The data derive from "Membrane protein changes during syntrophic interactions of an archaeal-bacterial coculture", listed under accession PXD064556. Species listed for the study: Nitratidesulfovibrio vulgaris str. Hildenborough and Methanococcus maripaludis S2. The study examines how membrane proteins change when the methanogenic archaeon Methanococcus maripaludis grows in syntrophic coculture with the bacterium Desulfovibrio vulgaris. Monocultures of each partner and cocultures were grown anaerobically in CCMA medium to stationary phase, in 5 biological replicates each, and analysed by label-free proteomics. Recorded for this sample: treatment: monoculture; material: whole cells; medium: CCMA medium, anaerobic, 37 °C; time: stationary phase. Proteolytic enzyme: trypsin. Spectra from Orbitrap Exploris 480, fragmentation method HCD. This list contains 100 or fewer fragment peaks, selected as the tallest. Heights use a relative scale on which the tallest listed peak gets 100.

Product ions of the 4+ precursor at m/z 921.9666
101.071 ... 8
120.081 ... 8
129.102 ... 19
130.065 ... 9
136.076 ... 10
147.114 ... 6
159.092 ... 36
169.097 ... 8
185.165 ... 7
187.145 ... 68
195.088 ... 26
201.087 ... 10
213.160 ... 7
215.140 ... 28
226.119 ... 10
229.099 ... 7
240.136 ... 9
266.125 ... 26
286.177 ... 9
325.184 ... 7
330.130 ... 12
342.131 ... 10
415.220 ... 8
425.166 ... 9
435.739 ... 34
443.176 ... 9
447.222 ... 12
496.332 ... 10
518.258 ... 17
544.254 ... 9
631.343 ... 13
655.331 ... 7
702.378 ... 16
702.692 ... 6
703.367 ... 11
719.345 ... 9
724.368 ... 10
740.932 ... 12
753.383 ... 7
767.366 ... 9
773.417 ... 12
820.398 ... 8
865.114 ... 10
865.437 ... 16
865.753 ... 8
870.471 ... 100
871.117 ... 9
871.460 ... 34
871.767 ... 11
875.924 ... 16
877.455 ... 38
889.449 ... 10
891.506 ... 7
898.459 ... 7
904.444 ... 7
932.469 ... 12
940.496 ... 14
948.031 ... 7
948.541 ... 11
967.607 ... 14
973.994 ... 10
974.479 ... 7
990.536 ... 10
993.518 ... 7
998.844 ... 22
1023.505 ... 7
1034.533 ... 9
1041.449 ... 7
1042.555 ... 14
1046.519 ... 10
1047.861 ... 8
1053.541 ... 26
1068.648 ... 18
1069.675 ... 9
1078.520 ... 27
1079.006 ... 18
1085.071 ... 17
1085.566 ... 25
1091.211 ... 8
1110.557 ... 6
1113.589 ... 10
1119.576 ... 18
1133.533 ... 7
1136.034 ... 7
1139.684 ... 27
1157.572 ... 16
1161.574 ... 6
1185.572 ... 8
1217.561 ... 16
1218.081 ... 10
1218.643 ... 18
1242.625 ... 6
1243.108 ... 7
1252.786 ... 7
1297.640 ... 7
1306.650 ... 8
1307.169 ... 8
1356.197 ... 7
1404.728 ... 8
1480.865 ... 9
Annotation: {"877.455": "y7", "990.536": "y8 +L", "1119.576": "y9 +E", "1218.643": "y10 +V", "1404.728": "y11 +W", "753.383": "y12²⁺ +T", "940.496": "y16²⁺", "1053.541": "y18²⁺ +PE", "702.692": "y18³⁺", "1110.557": "y19²⁺ +N", "1242.625": "y21²⁺ +YT", "1306.650": "y22²⁺ +K", "871.460": "y22³⁺", "998.844": "y26³⁺", "1047.861": "y27³⁺ +F", "1157.572": "y30³⁺ +AEE", "215.140": "b2 +TI", "286.177": "b3 +A", "415.220": "b4 +E", "544.254": "b5 +E", "1297.640": "y22-H2O²⁺", "724.368": "b13-H2O²⁺", "187.145": "a2", "330.130": "int(AEE)", "120.081": "immonium F", "136.076": "immonium Y", "159.092": "immonium W"}
ID: TIAEEFPDGLKYTNPEGGLFTWVELPEKYNAR (prob. 99%)
Elemental formula: C170H250N40O52
Calculated monoisotopic mass: 3683.8148 Da
Precursor mass error: +6.1 ppm
Matched intensity: 33%
Backbone bonds with an ion: 16 of 31
Protein match: Aminotransferase (Subgroup I) (MMP0096, Q6M122)
Measured neutral mass: 3683.837 Da
Stretches of unproven order: T1-I2, P7-L10, Y12-T13, P15-E16, G17-F20, P26-R32